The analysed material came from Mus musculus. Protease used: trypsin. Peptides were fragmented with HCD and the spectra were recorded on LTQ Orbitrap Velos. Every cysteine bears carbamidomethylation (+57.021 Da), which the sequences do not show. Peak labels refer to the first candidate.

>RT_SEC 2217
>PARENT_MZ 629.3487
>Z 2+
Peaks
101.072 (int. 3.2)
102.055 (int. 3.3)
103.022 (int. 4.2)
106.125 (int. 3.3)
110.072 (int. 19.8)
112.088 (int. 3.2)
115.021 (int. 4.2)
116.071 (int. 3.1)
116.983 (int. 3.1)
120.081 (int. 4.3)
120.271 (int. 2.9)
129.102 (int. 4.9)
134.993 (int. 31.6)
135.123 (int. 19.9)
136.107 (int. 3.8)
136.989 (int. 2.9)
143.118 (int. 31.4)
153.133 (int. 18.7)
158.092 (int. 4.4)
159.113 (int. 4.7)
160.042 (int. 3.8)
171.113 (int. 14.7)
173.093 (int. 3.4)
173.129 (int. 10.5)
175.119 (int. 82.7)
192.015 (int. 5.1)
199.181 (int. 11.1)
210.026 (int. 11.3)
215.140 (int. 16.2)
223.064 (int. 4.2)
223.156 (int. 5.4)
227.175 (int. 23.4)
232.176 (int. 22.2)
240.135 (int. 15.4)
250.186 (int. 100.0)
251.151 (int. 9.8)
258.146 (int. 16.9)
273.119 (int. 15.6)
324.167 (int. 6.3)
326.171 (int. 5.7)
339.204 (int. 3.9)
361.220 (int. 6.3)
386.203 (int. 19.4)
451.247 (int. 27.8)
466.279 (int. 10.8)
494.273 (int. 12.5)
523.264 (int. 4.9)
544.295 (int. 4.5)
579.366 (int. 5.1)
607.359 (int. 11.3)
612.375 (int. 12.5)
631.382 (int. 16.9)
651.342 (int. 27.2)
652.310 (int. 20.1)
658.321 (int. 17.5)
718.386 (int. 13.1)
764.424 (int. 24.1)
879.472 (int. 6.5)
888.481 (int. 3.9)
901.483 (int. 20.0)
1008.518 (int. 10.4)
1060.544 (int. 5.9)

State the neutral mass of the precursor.
In daltons, 1256.683, from (m/z − 1.00728) × 2.

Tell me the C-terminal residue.
Lysine (K)

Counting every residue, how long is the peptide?
12 residues in total.

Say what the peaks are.
102.06 imm E
110.07 imm H
135.12 y1-18
136.11 y1-17
143.12 a2
153.13 y1
171.11 b2
223.16 int. HI-28
232.18 y2-18
240.14 b3-18
250.19 y2
251.15 int. HI
258.15 b3
273.12 int. SNA
324.17 int. SVH
326.17 y6^2
339.20 b4-18
361.22 y3-18
386.20 int. ISNA
451.25 y8^2
466.28 a5
494.27 b5
544.30 y10^2
579.37 a6
607.36 b6
651.34 y6
764.42 y7
879.47 b9
901.48 y8
1008.52 b10

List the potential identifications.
{"GISVHISNAEPK(+6)": "very high, 99%"}

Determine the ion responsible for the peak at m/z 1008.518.
The annotation at m/z 1008.518 is b10, which stands for the first 10 residues (GISVHISNAE), charge 1+.

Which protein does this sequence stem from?
TAR DNA-binding protein 43 (Tardbp, Q921F2), residues 252 to 263.

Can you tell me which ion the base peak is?
m/z 250.186 corresponds to y2, i.e. the last 2 residues (PK), charge 1+.

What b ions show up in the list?
b2, b3, b5, b6, b9 and b10.